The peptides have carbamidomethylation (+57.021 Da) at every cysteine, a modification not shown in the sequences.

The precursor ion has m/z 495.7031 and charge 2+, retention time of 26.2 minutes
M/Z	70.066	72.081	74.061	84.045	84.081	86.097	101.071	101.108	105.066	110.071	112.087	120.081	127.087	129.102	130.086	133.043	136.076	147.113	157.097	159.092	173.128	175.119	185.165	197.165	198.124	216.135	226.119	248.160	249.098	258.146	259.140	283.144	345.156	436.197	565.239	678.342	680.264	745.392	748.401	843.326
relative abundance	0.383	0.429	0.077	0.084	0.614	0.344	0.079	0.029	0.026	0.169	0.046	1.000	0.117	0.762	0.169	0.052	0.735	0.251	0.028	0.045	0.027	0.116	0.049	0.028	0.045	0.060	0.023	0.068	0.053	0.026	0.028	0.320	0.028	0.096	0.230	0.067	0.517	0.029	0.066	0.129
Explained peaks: 175.119 is y1+ +R | 436.197 is y3+ +CT | 565.239 is y4+ +E | 680.264 is y5+ +D | 843.326 is y6+ +Y | 259.140 is y2-NH3+ | 283.144 is a2+ | 74.061 is imm(T) | 84.045 is imm(E-H2O) | 112.087 is imm(R-NH3) | 120.081 is imm(F) | 133.043 is imm(C(cam)) | 136.076 is imm(Y)
Likeliest peptide: FYDECTR
Match probability: 0.99
Mods: only the fixed ones
Precursor error: +0.4 ppm
Explained intensity: 46%
Cleavages seen: 5 of 6
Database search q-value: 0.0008
Protein match: Piwi (DPMN_150059, A0A9D4J1P3)
Measured neutral mass: 989.392 Da

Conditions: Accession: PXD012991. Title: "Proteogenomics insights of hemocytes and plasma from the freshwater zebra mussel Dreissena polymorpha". Biological source: Dreissena polymorpha. Proteins were digested with trypsin. The peptides were measured on Q Exactive.